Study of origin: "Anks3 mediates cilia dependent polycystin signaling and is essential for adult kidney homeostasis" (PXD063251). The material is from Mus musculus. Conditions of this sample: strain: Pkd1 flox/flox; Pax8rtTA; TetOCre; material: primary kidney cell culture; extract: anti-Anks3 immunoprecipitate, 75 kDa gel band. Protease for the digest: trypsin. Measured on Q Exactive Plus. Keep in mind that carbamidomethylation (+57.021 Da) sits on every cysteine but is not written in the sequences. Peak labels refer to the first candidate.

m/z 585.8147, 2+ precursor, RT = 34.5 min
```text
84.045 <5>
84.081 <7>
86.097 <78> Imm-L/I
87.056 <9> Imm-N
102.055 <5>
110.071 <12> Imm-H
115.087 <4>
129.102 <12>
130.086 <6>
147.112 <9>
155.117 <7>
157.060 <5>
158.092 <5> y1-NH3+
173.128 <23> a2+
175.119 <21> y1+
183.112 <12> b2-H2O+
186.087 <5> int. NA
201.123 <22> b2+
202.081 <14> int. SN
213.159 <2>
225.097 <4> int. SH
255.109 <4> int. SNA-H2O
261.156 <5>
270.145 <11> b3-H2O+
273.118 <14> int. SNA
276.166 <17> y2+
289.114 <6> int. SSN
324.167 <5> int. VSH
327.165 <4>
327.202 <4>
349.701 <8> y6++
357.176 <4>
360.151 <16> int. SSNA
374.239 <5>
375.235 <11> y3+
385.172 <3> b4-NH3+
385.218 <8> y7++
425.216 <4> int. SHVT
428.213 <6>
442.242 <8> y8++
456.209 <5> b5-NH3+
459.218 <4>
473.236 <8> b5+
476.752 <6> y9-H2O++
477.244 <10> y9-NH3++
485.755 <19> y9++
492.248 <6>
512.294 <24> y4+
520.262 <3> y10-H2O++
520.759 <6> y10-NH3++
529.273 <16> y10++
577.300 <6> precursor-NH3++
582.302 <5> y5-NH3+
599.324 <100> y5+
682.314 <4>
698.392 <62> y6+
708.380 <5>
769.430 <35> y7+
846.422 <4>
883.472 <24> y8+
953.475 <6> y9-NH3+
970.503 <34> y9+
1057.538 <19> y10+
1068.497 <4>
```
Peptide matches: {"LSSNAVSHVTR": "99%"}
PTMs: none; Elemental formula: C48H83N17O17; Theoretical neutral mass: 1169.6153 Da; Mass error: -0.4 ppm; Matched intensity: 86%; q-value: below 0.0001; Organism: Mus musculus